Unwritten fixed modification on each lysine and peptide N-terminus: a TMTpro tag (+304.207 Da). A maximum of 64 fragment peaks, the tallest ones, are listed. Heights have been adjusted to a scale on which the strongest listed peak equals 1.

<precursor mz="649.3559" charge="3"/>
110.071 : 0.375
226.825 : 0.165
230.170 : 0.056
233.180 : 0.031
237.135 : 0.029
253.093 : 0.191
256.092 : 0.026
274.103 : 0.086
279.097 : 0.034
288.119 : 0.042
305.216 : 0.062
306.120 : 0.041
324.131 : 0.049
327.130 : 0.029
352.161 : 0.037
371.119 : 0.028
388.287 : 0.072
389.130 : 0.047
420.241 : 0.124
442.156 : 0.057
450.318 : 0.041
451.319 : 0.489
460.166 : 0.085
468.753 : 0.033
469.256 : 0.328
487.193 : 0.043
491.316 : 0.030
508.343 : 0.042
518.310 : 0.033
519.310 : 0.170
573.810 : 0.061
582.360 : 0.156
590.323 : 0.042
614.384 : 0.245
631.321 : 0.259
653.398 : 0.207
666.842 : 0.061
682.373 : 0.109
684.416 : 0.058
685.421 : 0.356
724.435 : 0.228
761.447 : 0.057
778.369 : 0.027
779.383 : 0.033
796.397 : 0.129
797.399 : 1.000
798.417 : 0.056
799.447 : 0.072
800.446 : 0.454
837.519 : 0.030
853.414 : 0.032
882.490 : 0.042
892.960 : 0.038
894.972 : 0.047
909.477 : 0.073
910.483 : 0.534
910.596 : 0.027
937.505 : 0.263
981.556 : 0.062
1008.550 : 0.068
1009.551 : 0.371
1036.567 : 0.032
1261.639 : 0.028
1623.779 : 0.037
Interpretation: DVYDLVHDAYK
Confidence: 99%
PTMs: only the fixed ones; Theoretical neutral mass: 1945.0442 Da; Error: +0.8 ppm; Bond coverage: 10 of 10; Taxon: Bdellovibrio bacteriovorus; Precursor neutral mass: 1945.046 Da; Order taken from the database: none
Peak annotations: 451.319 = y1, 614.384 = y2, 685.421 = y3, 800.446 = y4, 937.505 = y5, 469.256 = y5²⁺, 1036.567 = y6, 420.241 = b1, 519.310 = b2, 682.373 = b3, 797.399 = b4, 910.483 = b5, 1009.551 = b6, 573.810 = b7²⁺, 1261.639 = b8, 631.321 = b8²⁺, 666.842 = b9²⁺, 779.383 = b4-H2O, 491.316 = a2, 882.490 = a5, 981.556 = a6, 237.135 = VH internal, 253.093 = HD internal, 279.097 = YD internal, 324.131 = HDA internal, 352.161 = VHD internal, 487.193 = HDAY internal, 110.071 = immonium H, 305.216 = cleaved tag

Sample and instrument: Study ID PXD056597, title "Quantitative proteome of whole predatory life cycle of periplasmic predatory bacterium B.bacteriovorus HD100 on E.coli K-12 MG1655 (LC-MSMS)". Sample source (organism): Bdellovibrio bacteriovorus HD100. Recorded for this sample: strain: HD100 and K-12 MG1655; material: cell pellet; genotype: wild type; medium: Ca/HEPES buffer. Digest: trypsin. MS used: Orbitrap Fusion Lumos.